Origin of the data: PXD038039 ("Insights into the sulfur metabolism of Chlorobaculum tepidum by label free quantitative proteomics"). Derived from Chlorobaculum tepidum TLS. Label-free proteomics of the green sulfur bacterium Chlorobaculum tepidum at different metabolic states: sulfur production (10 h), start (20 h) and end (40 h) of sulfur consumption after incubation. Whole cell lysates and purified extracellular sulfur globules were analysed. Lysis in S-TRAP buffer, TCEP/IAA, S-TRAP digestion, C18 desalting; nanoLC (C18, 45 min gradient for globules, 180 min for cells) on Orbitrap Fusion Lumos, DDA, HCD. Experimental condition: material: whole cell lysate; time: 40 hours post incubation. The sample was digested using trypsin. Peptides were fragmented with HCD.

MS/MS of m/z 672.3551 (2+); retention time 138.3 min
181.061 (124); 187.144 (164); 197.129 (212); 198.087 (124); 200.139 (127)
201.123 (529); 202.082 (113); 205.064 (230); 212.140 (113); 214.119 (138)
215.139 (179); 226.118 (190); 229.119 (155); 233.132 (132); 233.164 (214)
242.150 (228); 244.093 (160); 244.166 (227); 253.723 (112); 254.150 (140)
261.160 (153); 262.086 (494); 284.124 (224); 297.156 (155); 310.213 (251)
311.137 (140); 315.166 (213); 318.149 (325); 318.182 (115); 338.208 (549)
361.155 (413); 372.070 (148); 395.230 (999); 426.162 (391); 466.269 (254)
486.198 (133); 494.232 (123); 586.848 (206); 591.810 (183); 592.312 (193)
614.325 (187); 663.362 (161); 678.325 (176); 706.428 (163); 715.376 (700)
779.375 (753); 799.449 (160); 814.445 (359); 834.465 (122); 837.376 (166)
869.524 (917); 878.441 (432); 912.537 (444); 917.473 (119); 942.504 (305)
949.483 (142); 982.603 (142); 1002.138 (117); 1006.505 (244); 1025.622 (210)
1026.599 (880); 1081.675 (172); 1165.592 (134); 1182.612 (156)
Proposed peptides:
1. (-17.03)-QLIGAVTNM(+15.99)IER [good]
Mods: cyclisation to pyroglutamate on the N-terminus and oxidation on M9
Mass error: +3.1 ppm
Intensity explained: 37%
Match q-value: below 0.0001
Taxon: Chlorobaculum tepidum
Precursor neutral mass: 1342.696 Da
Order not shown by the fragments: Q1-I3, N8-R12
Annotation: 197.129 [a2+], 242.150 [int IGA], 297.156 [int VTN-H2O], 310.213 [a3+], 315.166 [int VTN], 338.208 [b3+], 395.230 [b4+], 466.269 [b5+], 614.325 [y5-CH4SO+], 678.325 [y5+], 715.376 [y6-CH4SO+], 779.375 [y6+], 814.445 [y7-CH4SO+], 878.441 [y7+], 942.504 [y9-CH4SO+], 949.483 [y8+], 1006.505 [y9+]